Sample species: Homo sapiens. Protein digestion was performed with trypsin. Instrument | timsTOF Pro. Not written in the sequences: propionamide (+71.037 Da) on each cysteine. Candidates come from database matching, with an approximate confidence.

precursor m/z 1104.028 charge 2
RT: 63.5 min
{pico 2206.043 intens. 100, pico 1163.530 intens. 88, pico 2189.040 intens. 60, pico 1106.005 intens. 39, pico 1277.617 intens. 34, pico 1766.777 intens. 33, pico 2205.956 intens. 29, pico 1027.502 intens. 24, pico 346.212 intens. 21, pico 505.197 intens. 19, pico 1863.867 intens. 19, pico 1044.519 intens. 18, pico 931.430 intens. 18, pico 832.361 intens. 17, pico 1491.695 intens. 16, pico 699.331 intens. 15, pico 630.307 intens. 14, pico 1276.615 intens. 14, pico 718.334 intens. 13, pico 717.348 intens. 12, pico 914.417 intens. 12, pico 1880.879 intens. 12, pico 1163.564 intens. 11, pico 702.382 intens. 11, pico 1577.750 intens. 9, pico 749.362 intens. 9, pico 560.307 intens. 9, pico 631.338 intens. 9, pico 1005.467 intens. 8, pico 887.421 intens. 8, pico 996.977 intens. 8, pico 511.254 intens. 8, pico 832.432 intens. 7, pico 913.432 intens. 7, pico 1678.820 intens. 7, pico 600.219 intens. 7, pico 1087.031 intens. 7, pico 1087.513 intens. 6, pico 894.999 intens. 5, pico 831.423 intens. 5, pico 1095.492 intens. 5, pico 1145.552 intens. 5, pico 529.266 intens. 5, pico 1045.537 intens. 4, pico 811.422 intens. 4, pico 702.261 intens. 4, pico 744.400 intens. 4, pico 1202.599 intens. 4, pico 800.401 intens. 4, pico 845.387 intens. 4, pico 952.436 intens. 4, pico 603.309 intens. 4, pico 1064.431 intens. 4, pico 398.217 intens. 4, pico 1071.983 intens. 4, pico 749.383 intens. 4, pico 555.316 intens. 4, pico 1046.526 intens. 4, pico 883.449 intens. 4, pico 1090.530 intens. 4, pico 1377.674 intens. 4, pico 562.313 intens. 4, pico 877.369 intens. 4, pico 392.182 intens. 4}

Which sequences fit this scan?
{"DVISNTSDVIGTCEAADVAQK": "99%"}

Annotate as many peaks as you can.
| m/z | ion |
|---|---|
| 346.212 | y3 |
| 560.307 | y5 |
| 631.338 | y6 |
| 702.382 | y7 |
| 831.423 | y8 |
| 1005.467 | y9 |
| 1163.530 | y11 |
| 1276.615 | y12 |
| 1577.750 | y15 |
| 1678.820 | y16 |
| 996.977 | y19²⁺ |
| 1046.526 | y20²⁺ |
| 529.266 | b5 |
| 630.307 | b6 |
| 717.348 | b7 |
| 832.361 | b8 |
| 931.430 | b9 |
| 1044.519 | b10 |
| 1202.599 | b12 |
| 511.254 | b5-H2O |
| 699.331 | b7-H2O |
| 913.432 | b9-H2O |
| 914.417 | b9-NH3 |
| 1027.502 | b10-NH3 |

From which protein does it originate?
STE20-like serine/threonine-protein kinase (SLK, Q9H2G2), residues 540 to 560.